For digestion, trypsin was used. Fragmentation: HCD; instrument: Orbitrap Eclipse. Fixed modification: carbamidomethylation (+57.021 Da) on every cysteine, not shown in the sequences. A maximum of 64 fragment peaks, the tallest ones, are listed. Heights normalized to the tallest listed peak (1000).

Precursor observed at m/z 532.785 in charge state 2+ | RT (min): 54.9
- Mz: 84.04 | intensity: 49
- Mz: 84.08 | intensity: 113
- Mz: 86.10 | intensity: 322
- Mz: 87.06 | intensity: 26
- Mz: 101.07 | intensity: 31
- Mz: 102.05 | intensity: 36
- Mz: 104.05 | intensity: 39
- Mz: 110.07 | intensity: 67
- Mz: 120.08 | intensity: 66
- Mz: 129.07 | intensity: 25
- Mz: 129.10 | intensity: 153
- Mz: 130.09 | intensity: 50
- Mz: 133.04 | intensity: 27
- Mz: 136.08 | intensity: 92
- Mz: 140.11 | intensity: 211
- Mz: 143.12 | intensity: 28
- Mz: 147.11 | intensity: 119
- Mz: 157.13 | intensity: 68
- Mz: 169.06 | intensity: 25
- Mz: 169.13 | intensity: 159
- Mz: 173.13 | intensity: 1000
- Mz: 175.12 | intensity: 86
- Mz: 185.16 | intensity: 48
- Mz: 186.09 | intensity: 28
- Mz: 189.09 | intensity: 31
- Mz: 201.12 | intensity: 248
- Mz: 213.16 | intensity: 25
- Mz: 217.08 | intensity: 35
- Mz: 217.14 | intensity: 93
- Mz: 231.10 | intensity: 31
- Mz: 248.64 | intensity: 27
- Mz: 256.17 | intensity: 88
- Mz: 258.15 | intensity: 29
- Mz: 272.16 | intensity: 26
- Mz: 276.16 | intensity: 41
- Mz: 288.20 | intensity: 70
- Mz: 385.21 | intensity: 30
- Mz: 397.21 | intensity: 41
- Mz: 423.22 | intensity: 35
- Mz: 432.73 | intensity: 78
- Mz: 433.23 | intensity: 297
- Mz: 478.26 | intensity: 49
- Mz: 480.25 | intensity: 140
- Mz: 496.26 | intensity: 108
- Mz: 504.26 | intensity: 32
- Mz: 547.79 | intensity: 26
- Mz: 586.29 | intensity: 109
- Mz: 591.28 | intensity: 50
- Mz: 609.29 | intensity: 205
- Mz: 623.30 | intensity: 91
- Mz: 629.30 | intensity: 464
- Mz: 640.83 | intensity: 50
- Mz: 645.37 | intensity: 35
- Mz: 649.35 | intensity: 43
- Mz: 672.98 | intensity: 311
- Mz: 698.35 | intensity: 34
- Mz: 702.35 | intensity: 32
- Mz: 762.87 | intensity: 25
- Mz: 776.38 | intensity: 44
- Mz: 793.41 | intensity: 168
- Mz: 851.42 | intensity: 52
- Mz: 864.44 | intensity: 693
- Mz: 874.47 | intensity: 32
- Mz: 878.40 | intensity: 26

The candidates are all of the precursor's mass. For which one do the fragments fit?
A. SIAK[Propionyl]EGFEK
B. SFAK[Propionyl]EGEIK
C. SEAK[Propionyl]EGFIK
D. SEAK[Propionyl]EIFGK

The answer is A. The b and y ion matches total 11 for A, 1 for B, 2 for C and 2 for D.

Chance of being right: 0.90
Annotation: 147.11 y_1 +K | 276.16 y_2 +E | 423.22 y_3 +F | 480.25 y_4 +G | 609.29 y_5 +E | 793.41 y_6 +K[Propionyl] | 397.21 y_6^2 | 864.44 y_7 +A | 432.73 y_7^2 | 201.12 b_2 +SI | 272.16 b_3 +A | 129.10 y_1-H2O | 130.09 y_1-NH3 | 258.15 y_2-H2O | 591.28 y_5-H2O | 776.38 y_6-NH3 | 173.13 a_2 | 256.17 int. AK[Propionyl] | 385.21 int. AK[Propionyl]E | 84.04 imm. E-H2O | 84.08 imm. K-NH3 | 86.10 imm. L/I | 102.05 imm. E | 120.08 imm. F